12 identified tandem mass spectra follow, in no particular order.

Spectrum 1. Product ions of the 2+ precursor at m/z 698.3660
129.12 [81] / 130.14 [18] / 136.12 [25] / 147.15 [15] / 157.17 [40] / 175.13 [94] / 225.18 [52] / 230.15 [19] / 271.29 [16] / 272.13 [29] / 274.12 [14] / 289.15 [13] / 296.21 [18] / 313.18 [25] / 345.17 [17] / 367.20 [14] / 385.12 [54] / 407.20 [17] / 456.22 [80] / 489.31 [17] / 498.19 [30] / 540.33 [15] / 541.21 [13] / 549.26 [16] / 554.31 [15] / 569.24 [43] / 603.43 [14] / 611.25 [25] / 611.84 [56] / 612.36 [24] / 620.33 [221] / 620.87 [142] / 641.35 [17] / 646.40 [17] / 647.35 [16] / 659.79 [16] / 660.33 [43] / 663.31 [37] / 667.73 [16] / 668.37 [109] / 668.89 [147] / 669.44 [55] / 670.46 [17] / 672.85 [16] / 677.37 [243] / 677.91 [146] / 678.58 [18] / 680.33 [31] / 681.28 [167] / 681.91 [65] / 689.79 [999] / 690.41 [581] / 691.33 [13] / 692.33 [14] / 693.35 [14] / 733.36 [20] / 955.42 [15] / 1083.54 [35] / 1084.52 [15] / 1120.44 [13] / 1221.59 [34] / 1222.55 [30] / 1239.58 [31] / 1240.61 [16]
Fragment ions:
  175.13 y1
  289.15 y2
  549.26 y4
  663.31 y5
  1083.54 y8
  1239.58 y9
  620.33 y9(2+)
  313.18 b2
  733.36 b5
  157.17 y1-H2O
  272.13 y2-NH3
  385.12 y3-NH3
  129.12 a1
  136.12 imm(Y)
  1084.52 y8+i
  1240.61 y9+i
Leading candidate: RRQYENFINR
Estimated confidence: 0.99
Modifications: none
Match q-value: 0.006
Species: Homo sapiens
Stretches of unproven order: Q3-E5, F7-I8

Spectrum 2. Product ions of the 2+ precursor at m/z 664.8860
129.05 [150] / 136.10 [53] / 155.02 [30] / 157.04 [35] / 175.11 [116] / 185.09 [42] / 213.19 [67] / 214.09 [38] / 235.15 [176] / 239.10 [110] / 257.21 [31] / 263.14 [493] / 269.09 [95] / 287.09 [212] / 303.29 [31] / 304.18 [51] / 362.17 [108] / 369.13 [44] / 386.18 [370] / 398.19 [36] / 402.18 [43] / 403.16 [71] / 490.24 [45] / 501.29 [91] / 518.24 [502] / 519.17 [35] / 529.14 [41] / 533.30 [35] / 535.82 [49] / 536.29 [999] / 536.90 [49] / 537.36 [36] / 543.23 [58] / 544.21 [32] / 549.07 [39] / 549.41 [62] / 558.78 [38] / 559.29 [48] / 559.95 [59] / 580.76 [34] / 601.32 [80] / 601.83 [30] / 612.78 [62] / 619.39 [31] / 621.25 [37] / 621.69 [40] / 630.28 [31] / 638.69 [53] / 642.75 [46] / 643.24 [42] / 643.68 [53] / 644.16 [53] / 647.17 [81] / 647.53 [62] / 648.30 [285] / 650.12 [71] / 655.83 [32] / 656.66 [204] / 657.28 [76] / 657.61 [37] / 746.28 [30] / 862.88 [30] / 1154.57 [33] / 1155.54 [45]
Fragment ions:
  175.11 y1
  303.29 y2
  746.28 y6
  213.19 b2
  1154.57 b10
  157.04 y1-H2O
  543.23 y4-NH3
  185.09 a2
Leading candidate: VLLQEEGTRKR
Estimated confidence: 0.90
Modifications: none
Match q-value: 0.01
Species: Homo sapiens
Stretches of unproven order: V1-L2, L3-E5, E6-R9

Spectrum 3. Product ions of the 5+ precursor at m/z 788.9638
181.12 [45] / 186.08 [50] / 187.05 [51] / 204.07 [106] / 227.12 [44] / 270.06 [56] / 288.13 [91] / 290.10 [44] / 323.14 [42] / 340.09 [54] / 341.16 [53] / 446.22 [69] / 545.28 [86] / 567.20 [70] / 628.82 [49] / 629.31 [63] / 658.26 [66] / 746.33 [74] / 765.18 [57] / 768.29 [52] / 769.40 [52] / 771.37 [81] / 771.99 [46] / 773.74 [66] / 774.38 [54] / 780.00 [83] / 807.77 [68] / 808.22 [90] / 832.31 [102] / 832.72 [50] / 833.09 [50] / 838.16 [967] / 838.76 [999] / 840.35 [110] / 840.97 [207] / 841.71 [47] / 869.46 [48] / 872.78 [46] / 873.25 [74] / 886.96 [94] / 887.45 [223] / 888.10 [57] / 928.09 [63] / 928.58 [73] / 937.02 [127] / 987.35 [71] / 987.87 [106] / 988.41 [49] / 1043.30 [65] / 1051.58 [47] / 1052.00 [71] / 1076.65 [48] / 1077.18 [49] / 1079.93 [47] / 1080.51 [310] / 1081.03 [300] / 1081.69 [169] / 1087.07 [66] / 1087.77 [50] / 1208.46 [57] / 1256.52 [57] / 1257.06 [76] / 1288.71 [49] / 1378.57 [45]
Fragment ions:
  937.02 y17(2+)
  987.87 y18(2+)
  1051.58 y19(2+)
  1087.07 y20(2+)
  838.16 y24(3+)
  446.22 b3
  545.28 b4
  746.33 b6
  832.31 y24-H2O(3+)
  290.10 a2
Leading candidate: WMQVSNPEAGETVPGGQAQTGASTESGRQEWSSTHPR
Estimated confidence: 0.90
Modifications: none
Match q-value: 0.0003
Species: Homo sapiens
Stretches of unproven order: W1-Q3, S5-N6, P7-V13, P14-Q17, G21-R37

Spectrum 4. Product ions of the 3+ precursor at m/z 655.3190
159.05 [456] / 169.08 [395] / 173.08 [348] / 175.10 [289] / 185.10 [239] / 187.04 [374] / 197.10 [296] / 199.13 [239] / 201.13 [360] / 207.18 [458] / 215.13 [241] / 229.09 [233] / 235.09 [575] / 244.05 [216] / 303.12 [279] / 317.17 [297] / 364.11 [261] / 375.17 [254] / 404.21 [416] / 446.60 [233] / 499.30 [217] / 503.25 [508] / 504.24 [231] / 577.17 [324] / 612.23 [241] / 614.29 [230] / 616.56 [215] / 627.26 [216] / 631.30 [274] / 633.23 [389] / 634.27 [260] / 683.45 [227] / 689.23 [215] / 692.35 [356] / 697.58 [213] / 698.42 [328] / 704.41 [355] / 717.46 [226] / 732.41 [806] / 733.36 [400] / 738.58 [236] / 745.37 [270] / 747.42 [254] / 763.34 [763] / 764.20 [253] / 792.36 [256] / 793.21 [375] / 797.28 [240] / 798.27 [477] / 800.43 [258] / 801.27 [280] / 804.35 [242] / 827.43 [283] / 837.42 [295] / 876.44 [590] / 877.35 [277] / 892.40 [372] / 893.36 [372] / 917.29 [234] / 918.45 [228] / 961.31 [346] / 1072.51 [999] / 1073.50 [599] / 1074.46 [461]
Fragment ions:
  175.10 y1
  577.17 y4
  692.35 y5
  763.34 y6
  876.44 y7
  1072.51 y9
  633.23 b5
  732.41 b6
  892.40 b7
  745.37 y6-H2O
  317.17 y2-H2O or b5(2+)
  733.36 b6+i
  764.20 y6+i
  877.35 y7+i
  1073.50 y9+i
Leading candidate: QRGYQVC[Carbamidomethyl]PVLADIEC[Carbamidomethyl]R
Estimated confidence: 0.99
Modifications: carbamidomethylation on C7 and carbamidomethylation on C15
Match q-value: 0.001
Species: Homo sapiens
Stretches of unproven order: Q1-Q5, P8-V9, I13-C15

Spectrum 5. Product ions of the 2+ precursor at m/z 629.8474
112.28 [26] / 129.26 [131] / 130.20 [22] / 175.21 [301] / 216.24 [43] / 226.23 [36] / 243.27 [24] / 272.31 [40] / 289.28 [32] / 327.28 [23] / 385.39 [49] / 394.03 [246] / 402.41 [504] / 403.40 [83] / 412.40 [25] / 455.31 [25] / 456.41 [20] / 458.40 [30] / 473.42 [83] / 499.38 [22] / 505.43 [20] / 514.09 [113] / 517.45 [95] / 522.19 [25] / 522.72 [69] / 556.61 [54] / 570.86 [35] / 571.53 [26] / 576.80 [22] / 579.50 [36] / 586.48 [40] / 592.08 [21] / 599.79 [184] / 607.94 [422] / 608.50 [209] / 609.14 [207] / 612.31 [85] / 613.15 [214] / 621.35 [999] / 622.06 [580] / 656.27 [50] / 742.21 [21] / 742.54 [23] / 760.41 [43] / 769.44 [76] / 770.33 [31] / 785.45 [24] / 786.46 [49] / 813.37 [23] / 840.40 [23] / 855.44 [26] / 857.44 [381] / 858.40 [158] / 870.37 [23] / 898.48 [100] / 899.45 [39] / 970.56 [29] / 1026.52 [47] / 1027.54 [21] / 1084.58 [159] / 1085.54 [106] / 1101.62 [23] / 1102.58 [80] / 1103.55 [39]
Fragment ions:
  175.21 y1
  289.28 y2
  402.41 y3
  517.45 y4
  786.46 y6
  394.03 y6(2+)
  458.40 y7(2+)
  579.50 y9(2+)
  216.24 b2
  473.42 b4
  586.48 b5
  742.54 b6
  857.44 b7
  970.56 b8
  1084.58 b9
  272.31 y2-NH3
  499.38 y4-H2O
  769.44 y6-NH3
  898.48 y7-NH3
  327.28 b3-NH3
  455.31 b4-H2O
  840.40 b7-NH3
  403.40 y3+i
  770.33 y6-NH3+i
  858.40 b7+i
  899.45 y7-NH3+i
  1085.54 b9+i
Leading candidate: TNKEIRDINR
Estimated confidence: 0.99
Modifications: none
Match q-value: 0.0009
Species: Homo sapiens
Stretches of unproven order: none

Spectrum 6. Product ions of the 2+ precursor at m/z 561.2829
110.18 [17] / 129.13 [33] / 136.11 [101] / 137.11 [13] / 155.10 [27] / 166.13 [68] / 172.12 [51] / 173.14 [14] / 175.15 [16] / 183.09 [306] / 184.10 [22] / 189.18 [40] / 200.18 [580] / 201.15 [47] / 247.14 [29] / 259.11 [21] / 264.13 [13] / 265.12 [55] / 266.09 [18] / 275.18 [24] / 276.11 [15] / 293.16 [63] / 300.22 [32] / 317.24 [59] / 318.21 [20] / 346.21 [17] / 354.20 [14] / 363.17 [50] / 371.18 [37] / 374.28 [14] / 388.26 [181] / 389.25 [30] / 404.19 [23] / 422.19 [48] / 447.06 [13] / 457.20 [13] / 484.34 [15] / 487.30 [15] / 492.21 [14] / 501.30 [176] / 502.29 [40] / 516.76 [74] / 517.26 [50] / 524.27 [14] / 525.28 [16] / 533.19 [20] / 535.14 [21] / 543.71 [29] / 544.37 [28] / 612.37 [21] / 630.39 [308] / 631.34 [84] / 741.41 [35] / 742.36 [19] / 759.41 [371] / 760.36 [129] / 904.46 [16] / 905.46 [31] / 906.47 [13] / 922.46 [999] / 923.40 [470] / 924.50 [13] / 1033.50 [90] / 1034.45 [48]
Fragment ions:
  175.15 y1
  501.30 y4
  630.39 y5
  759.41 y6
  922.46 y7
  200.18 b2
  363.17 b3
  492.21 b4
  612.37 y5-H2O
  741.41 y6-H2O
  905.46 y7-NH3
  1033.50 y8-NH3
  183.09 b2-NH3
  172.12 a2
  136.11 imm(Y)
  502.29 y4+i
  631.34 y5+i
  760.36 y6+i
  906.47 y7-NH3+i
  923.40 y7+i
  1034.45 y8-NH3+i
Leading candidate: AQYEEVARR
Estimated confidence: 0.85
Other candidates: KQPFEESTR, 0.10
Different peptides fit this precursor.
Modifications: none
Stretches of unproven order: A1-Q2, V6-R8

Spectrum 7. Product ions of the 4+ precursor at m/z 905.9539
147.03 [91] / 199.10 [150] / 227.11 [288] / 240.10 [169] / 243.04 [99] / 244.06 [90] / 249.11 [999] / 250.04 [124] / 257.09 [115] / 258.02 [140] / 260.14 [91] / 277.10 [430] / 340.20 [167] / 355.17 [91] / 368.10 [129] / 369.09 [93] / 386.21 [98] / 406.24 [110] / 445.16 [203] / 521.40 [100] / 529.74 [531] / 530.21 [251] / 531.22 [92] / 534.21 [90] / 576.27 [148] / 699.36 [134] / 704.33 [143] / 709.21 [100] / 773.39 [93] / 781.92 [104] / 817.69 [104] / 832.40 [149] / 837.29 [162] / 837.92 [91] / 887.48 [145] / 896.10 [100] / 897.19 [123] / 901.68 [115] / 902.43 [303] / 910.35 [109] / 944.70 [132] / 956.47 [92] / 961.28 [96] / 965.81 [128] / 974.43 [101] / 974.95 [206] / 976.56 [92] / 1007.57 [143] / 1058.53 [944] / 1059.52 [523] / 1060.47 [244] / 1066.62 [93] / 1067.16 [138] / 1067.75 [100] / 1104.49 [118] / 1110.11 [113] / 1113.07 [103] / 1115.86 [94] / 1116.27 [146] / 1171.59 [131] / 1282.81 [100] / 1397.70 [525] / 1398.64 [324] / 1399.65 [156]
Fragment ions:
  147.03 y1
  260.14 y2
  445.16 y4
  576.27 y5
  704.33 y6
  832.40 y7
  1058.53 y9
  529.74 y9(2+)
  1171.59 y10
  1397.70 y12
  956.47 y16(2+)
  277.10 b2
  406.24 b3
  534.21 b4
  817.69 b20(3+)
  773.39 b6-H2O
  249.11 a2
  699.36 y12(2+) or b17(3+)
  901.68 prec-H2O(4+)
  1059.52 y9+i
  1398.64 y12+i
Leading candidate: YLEQQEGQLKHLDQQEKQPELPEQQMGQLK
Estimated confidence: 0.99
Modifications: none
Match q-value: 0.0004
Species: Homo sapiens
Stretches of unproven order: Y1-L2, Q5-Q14, Q15-Q18, P19-E20, P22-E23, G27-Q28

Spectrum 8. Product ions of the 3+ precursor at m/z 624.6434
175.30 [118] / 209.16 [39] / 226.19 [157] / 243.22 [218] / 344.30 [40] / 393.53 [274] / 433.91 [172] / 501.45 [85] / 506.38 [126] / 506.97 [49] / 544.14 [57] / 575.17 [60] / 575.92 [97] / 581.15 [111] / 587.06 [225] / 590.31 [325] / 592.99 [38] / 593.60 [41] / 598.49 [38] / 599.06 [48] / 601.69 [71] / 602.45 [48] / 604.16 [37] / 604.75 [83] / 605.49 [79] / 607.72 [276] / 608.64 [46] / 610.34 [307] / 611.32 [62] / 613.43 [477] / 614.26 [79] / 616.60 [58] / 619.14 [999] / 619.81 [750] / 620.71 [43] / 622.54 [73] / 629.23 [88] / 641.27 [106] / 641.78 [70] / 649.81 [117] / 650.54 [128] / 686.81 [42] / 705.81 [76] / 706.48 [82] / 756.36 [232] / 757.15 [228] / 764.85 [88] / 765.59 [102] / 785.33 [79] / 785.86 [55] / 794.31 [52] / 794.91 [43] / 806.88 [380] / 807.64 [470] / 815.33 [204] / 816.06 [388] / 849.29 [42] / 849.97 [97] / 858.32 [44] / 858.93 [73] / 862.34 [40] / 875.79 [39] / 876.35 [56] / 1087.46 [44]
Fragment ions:
  175.30 y1
  501.45 y4
  629.23 y5
  785.33 y6
  393.53 y6(2+)
  506.38 y8(2+)
  649.81 y10(2+)
  433.91 y10(3+)
  764.85 y12(2+)
  815.33 y13(2+)
  587.06 y14(3+)
  243.22 b2
  344.30 b3
  1087.46 b9
  622.54 b10(2+)
  226.19 b2-NH3
  613.43 b10-H2O(2+)
  756.36 y12-NH3(2+) or y12-H2O(2+)
Leading candidate: NQTTEMRPERQPQTR
Estimated confidence: 0.99
Modifications: none
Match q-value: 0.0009
Species: Homo sapiens
Stretches of unproven order: T4-E5, M6-R7, P8-E9, P12-T14

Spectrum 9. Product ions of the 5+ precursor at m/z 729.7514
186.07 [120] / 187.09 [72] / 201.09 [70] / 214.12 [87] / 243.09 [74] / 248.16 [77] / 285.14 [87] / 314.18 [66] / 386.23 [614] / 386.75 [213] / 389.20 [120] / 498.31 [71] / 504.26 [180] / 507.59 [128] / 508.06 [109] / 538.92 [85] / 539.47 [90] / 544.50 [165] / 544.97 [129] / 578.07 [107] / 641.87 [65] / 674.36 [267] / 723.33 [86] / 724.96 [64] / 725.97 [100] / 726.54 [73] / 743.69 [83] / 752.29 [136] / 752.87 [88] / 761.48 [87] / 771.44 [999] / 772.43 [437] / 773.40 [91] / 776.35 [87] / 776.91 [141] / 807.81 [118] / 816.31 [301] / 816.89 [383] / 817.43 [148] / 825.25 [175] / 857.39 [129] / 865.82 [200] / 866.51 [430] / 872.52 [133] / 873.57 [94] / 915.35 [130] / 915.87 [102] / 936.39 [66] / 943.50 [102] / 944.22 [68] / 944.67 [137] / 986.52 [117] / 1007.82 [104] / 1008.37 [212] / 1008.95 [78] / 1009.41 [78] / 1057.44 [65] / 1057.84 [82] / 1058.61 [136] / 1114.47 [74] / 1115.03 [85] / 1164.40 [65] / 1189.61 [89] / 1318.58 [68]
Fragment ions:
  389.20 y3
  504.26 y4
  674.36 y6
  771.44 y7
  386.23 y7(2+)
  872.52 y8
  943.50 y9
  1058.61 y10
  1189.61 y11
  1318.58 y12
  243.09 b2
  752.29 b12(2+)
  816.31 b13(2+)
  865.82 b14(2+)
  915.35 b15(2+)
  944.22 b16(2+)
  1057.84 b18(2+)
  1114.47 b19(2+)
  1164.40 b20(2+)
  1007.82 y19(2+) or b17(2+)
  772.43 y7+i
  873.57 y8+i
Leading candidate: KNHEEEMKEFSNQVVGQVNVEMDATPGIDLTR
Estimated confidence: 0.99
Modifications: none
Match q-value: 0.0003
Species: Homo sapiens
Stretches of unproven order: K1-N2, H3-N12, Q17-V18, G27-I28, L30-R32

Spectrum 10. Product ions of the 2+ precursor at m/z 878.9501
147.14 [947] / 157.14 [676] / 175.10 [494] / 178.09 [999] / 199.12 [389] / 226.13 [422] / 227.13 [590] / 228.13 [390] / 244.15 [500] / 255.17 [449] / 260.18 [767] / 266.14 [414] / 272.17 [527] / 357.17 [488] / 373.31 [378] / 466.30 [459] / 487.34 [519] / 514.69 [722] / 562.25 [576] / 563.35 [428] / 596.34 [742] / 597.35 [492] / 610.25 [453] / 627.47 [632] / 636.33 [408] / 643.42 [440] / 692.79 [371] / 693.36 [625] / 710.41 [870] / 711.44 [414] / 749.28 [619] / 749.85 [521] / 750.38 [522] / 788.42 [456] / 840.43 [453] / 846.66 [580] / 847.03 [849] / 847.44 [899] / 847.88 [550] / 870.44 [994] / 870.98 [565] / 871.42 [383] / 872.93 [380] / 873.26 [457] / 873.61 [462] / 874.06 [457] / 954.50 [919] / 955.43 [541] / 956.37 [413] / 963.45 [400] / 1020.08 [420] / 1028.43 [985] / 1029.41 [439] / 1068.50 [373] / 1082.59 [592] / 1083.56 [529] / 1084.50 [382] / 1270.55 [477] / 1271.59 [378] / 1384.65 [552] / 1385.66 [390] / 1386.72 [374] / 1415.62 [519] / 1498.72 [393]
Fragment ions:
  147.14 y1
  260.18 y2
  373.31 y3
  487.34 y4
  1385.66 y12
  1028.43 b9
  1270.55 b11
  1384.65 b12
  596.34 b5-H2O
  1029.41 b9+i
  1386.72 y12+i
Leading candidate: NRTNQGNQDLENLIK
Estimated confidence: 0.99
Modifications: none
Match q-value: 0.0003
Species: Homo sapiens
Stretches of unproven order: N1-T3, N4-D9, L10-E11

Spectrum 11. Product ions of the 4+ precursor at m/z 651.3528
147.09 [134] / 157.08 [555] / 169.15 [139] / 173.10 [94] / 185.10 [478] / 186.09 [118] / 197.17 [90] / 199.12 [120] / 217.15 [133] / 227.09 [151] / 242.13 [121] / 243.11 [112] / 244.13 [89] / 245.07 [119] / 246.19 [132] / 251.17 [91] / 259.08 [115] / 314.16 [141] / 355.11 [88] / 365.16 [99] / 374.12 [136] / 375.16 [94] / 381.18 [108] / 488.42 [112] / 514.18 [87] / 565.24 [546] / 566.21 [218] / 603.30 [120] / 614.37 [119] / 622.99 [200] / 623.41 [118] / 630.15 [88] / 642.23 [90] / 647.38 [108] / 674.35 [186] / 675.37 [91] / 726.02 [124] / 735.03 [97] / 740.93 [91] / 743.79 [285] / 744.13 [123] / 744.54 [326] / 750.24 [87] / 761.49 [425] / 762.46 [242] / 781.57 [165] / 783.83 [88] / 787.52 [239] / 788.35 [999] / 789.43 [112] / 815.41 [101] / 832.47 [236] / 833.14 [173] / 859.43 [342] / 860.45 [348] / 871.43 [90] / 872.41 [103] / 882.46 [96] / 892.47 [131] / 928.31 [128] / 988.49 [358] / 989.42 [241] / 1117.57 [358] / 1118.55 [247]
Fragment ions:
  147.09 y1
  565.24 y5
  761.49 y7
  381.18 y7(2+)
  860.45 y8
  988.49 y9
  783.83 y14(2+)
  832.47 y15(2+)
  882.46 y16(2+)
  245.07 b2
  374.12 b3
  872.41 b16(2+)
  227.09 b2-H2O
  217.15 a2
  566.21 y5+i
  762.46 y7+i
  989.42 y9+i
Leading candidate: FPEPGAIKVPEQGYTKVPVPGYTK
Estimated confidence: 0.99
Modifications: none
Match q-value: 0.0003
Species: Homo sapiens
Stretches of unproven order: F1-P2, P4-K8, E11-T15, P18-V19, P20-T23

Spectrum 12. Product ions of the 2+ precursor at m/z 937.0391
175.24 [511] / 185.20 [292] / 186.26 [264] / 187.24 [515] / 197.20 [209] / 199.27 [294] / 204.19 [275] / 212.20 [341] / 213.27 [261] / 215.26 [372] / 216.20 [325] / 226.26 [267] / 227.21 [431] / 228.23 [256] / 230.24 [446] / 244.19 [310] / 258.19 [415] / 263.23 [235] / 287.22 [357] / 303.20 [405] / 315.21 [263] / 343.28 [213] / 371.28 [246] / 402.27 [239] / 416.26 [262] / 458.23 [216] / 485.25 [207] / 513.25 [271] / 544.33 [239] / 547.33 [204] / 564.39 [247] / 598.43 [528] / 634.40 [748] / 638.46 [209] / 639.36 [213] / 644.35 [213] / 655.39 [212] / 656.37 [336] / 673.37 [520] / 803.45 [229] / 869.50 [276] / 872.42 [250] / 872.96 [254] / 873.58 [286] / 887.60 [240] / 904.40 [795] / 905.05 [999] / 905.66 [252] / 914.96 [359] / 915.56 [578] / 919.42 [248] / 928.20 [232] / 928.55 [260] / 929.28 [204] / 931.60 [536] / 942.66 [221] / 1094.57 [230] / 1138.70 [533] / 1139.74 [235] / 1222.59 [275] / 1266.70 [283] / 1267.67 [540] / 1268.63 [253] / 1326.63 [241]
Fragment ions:
  175.24 y1
  942.66 y8
  1138.70 y10
  1326.63 y12
  547.33 b4
  634.40 b5
  931.60 b8
  371.28 y3-NH3
  303.20 b2-NH3
  402.27 b3-NH3
  928.20 prec-H2O(2+)
  1139.74 y10+i
Leading candidate: YRVQSTPVTIQVINVR
Estimated confidence: 0.90
Modifications: none
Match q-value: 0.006
Species: Homo sapiens
Stretches of unproven order: Y1-Q4, P7-V8, T9-V15

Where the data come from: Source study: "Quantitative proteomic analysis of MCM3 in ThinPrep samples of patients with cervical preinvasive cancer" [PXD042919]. Sample origin: Homo sapiens. ThinPrep cell pellet lysed in RapiGest, sonicated, reduced, alkylated and trypsin-digested; nanoLC on PepMap C18 with 30 min gradient; DDA top-speed HCD on Orbitrap Fusion or Fusion Lumos; Mascot search. Protease used: trypsin. Low-resolution MS/MS; allow 0.5 m/z on fragment masses.